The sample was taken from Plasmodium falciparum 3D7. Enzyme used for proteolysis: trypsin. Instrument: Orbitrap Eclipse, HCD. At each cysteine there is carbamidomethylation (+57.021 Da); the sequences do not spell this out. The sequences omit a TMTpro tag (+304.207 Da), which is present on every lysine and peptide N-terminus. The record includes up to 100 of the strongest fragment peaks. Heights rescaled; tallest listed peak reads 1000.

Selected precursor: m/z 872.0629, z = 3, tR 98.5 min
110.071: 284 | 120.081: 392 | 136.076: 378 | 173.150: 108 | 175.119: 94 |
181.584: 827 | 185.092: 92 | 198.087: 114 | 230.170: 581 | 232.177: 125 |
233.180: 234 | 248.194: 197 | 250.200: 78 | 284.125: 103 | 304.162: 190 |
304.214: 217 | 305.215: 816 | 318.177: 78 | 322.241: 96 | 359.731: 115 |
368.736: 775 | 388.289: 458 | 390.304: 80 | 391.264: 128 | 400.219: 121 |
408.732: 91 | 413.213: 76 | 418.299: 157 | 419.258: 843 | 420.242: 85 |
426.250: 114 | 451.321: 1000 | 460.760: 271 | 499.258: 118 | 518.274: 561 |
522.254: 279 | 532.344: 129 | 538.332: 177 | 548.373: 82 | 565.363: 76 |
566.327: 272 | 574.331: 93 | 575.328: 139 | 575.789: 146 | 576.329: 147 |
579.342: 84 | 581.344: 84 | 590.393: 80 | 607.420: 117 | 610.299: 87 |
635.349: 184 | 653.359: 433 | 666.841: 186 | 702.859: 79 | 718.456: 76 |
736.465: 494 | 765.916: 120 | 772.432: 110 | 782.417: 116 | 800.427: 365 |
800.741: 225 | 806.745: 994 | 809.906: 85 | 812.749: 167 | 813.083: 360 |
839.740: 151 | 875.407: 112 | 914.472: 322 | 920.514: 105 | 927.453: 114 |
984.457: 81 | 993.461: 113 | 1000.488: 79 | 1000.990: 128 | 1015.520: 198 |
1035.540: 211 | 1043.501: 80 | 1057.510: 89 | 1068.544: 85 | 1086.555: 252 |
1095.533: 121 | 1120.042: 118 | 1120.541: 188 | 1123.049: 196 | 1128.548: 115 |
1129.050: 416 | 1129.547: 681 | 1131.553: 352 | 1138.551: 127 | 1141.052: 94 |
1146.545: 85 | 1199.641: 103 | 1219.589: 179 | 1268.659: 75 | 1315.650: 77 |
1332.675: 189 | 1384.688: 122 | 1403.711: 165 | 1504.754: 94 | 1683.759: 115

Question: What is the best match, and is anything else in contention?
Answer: {"NFSFNTALS(+79.97)DDS(+79.97)DERK": "99%"}

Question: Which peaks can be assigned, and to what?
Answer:
451.321,y(1)
607.420,y(2)
304.214,y(2)^2
736.465,y(3)
368.736,y(3)^2
426.250,y(4)^2
419.258,b(1)
566.327,b(2)
653.359,b(3)
800.427,b(4)
914.472,b(5)
1015.520,b(6)
1086.555,b(7)
1199.641,b(8)
590.393,y(2)-NH3
718.456,y(3)-H2O
359.731,y(3)-H2O^2
920.514,y(5)-H3PO4
1000.488,y(5)-H2O
460.760,y(5)-H3PO4^2
1035.540,y(6)-H3PO4
518.274,y(6)-H3PO4^2
575.789,y(7)-H3PO4^2
635.349,b(3)-H2O
782.417,b(4)-H2O
1068.544,b(7)-H2O
1268.659,b(9)-H3PO4
391.264,a(1)
538.332,a(2)
772.432,a(4)
400.219,internal NTAL
120.081,imm F
305.215,tag ion

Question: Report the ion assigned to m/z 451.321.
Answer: m/z 451.321, ion y(1), the last residue (K), charge 1+.

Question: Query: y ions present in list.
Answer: y1, y2, y3 and y4.